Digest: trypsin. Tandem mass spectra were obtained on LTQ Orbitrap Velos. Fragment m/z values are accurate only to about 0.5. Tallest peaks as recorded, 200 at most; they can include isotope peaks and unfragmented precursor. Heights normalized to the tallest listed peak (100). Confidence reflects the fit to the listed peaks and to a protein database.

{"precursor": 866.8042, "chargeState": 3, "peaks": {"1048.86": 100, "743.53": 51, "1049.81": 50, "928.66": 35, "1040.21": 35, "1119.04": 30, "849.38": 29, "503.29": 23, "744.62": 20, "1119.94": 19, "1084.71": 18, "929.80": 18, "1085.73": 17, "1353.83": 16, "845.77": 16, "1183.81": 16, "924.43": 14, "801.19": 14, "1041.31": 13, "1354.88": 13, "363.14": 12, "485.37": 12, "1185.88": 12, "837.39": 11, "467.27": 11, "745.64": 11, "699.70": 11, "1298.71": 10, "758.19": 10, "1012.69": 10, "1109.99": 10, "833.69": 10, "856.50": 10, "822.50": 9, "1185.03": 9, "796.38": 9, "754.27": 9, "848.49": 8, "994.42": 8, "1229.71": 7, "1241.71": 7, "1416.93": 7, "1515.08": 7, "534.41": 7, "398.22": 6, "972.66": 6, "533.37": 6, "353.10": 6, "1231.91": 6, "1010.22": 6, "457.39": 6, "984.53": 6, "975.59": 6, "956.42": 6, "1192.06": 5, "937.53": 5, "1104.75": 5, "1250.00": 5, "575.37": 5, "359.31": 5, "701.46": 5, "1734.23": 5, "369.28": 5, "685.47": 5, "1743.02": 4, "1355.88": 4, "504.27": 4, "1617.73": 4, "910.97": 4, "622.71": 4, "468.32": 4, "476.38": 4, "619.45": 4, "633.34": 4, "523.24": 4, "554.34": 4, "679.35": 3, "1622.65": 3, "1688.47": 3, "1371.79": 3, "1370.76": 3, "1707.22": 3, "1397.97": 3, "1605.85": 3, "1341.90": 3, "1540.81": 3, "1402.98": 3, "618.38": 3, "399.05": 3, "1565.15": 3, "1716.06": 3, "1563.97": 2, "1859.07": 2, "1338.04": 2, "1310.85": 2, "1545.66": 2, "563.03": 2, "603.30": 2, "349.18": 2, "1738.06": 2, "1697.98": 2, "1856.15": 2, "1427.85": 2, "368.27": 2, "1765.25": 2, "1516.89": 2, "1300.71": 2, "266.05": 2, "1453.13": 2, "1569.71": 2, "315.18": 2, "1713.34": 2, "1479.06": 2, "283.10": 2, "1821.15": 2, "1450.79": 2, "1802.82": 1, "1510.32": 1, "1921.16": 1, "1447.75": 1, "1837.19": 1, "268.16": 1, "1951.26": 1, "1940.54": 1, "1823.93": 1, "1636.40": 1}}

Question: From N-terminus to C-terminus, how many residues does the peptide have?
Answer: It has 27 residues.

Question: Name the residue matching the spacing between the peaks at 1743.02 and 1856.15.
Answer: With a residue mass of 113.08, leucine or isoleucine (L/I) matches the gap of 113.13.

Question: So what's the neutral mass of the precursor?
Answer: The neutral mass is 2597.391 Da, from (m/z − 1.00728) × 3.

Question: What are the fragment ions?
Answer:
  363.14 y3 +SEK
  476.38 y4 +I
  533.37 y5 +G
  743.53 y7 +PI
  856.50 y8 +L
  1084.71 y10 +NN
  1183.81 y11 +V
  685.47 y13++ +SV
  1048.86 y21++
  503.29 b6
  1229.71 b14
  758.19 b17++ +SVV
  1743.02 b19 +NN
  1856.15 b20 +L
  1119.04 b24++
  485.37 b6-H2O
  1298.71 b15-H2O
  699.70 b16-H2O++
  1109.99 b24-H2O++
  928.66 b20++ or b11
  504.27 b6 M+1
  744.62 y7 M+1

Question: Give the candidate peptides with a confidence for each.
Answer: SAASSVPASGLTTVSVVNNLPIGISEK - 0.99

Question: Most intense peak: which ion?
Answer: m/z 1048.86 is labelled y21++, which refers to the last 21 residues (PASGLTTVSVVNNLPIGISEK), charge 2+.